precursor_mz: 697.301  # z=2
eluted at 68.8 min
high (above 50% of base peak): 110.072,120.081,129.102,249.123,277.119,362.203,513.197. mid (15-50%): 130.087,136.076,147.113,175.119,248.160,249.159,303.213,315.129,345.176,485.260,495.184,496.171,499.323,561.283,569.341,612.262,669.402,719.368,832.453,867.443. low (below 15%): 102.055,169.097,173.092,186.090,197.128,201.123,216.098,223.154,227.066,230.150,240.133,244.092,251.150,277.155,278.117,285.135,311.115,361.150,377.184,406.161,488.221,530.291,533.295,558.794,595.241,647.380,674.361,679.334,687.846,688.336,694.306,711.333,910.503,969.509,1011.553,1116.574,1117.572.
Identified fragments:
* 102.055 = immonium E
* 120.081 = immonium F
* 129.102 = y1-H2O
* 130.087 = y1-NH3
* 136.076 = immonium Y
* 147.113 = y1
* 216.098 = internal NT
* 230.150 = y2-H2O
* 244.092 = internal EGG
* 248.160 = y2
* 249.123 = a2
* 277.119 = b2
* 345.176 = y3-NH3
* 362.203 = y3
* 377.184 = internal GGYV
* 406.161 = b3
* 495.184 = y4-H2O
* 496.171 = y4-NH3
* 513.197 = y4
* 595.241 = y5-NH3
* 612.262 = y5
* 694.306 = y6-NH3
* 711.333 = y6
Candidate sequences:
1) FEEGGYVVC[Trioxidation]NTK: 90%
Modified residues: trioxidation on C9
Intensity explained: 55%
Backbone bonds with an ion: 8 of 11
Source protein: Galectin-9 (Lgals9, O08573)
Position in protein: 65-76
Protein's organism: Mus musculus
Observed mass: 1392.587 Da

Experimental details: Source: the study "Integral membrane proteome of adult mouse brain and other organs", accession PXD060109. In terms of species, the sample is from Mus musculus. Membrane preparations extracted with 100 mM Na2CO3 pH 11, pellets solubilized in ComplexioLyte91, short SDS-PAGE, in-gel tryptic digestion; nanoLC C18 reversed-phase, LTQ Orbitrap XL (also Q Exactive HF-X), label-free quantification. Conditions of this sample: genotype: wild type; material: intestine; extract: integral membrane fraction (carbonate-extracted); time: adult. Cleaved with trypsin.